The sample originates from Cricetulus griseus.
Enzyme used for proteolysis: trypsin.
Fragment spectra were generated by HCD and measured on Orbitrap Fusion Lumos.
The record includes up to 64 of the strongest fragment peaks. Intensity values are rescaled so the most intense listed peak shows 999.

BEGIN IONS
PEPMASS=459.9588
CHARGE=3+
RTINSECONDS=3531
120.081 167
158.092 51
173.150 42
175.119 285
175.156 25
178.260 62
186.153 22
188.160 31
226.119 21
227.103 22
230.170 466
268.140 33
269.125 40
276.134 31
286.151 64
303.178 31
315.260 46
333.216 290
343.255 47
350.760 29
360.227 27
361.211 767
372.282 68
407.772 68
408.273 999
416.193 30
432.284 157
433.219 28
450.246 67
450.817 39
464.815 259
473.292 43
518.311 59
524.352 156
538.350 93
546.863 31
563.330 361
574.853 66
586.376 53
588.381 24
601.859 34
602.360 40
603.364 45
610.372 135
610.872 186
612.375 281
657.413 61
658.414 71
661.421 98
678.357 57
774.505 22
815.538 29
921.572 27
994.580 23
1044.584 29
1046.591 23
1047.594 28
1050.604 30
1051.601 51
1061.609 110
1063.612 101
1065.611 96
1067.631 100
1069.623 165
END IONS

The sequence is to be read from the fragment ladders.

Taking the precursor at m/z 459.9588 with its charge of 3+, we get a neutral mass of 1376.855 Da.

Here is the y series, read from the C-terminus and starting from water plus a proton (19.018):
y1 175.119: +156.101 = R
y2 303.178: +128.059 = Q
y3 450.246: +147.068 = F
y4 563.330: +113.084 = L/I
y5 678.357: +115.027 = D
Step from the final y ion to the whole peptide (MH+): 699.50 = a gap, perhaps K(+229.16) + L/I, after taking off the terminal +229.16

The b-ion series, read from the N-terminus, with a start of 1.007 (one proton):
b1 343.255: +342.248 = L/I with the terminal +229.16
b3 815.538: +472.283 = a gap, perhaps D + K(+229.16)

Joining the ladders at b 343.255 and y 678.357: 357.26 = K(+229.16)

With a calculated mass of 1376.855 Da, (tmt)-LK(tmt)DLFQR is the matched peptide. The mass differences alone cannot distinguish L from I.

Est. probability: 99%
Fragment ions: 408.273: b3(2+); 230.170: intact tag; 563.330: y4; 175.119: y1; 464.815: b4(2+); 120.081: F immonium; 538.350: b5(2+); 450.246: y3; 286.151: y2-NH3; 518.311: y6(2+); 678.357: y5; 586.376: int. K(tmt)DL; 158.092: y1-NH3; 343.255: b1; 315.260: a1; 303.178: y2; 350.760: b2(2+); 815.538: b3; 433.219: y3-NH3